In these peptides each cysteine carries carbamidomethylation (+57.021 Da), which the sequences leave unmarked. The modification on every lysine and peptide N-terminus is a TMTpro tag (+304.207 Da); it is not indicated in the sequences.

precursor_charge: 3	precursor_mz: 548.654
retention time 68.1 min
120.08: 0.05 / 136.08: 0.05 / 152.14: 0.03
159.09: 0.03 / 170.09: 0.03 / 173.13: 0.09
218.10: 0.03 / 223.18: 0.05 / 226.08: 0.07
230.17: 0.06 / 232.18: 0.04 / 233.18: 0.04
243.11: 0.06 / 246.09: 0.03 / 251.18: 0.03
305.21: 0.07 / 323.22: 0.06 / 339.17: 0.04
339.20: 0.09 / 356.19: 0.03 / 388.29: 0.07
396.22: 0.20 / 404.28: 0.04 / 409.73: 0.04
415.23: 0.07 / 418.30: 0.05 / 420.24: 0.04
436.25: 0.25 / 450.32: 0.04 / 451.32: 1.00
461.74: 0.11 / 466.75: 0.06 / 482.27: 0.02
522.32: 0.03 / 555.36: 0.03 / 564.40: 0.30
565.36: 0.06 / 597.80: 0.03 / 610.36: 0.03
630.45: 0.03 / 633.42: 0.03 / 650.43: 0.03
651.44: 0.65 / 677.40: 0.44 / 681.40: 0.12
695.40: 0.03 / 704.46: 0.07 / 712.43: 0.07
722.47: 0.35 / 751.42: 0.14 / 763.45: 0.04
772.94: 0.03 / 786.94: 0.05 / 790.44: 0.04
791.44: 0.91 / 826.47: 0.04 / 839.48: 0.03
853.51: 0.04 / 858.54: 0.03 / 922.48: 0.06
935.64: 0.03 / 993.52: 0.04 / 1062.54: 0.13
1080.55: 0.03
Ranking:
- MLQNMASIK	very high, 99%
PTMs: only the fixed ones
Formula: C59[13C]14H128N14[15N]4O19S2
Monoisotopic mass: 1642.9396 Da
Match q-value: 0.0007
Precursor neutral mass: 1642.940 Da
Residues the ladder does not order: L2-Q3
Annotated peaks: 451.32 y(1)+ | 564.40 y(2)+ | 651.44 y(3)+ | 722.47 y(4)+ | 853.51 y(5)+ | 436.25 b(1)+ | 677.40 b(3)+ | 791.44 b(4)+ | 922.48 b(5)+ | 993.52 b(6)+ | 1080.55 b(7)+ | 633.42 y(3)-H2O+ | 704.46 y(4)-H2O+ | 1062.54 b(7)-H2O+ | 763.45 a(4)+ | 218.10 internal NM-CO | 243.11 internal QN | 246.09 internal NM | 356.19 internal LQN | 305.21 intact tag

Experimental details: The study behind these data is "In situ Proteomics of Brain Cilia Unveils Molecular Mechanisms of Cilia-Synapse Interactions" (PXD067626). Species sampled: Mus musculus. Proximity biotinylation with an Arl13b-TurboID knock-in mouse was used to map the proteome of primary cilia in brain and compare it with kidney cilia. Streptavidin-enriched biotinylated proteins from TurboID and control tissues were quantified by multiplexed TMTpro proteomics after high-pH fractionation. Sample conditions: extract: streptavidin-enriched biotinylated proteins; fraction: fraction 11. Protease: trypsin. The spectra were recorded with HCD fragmentation.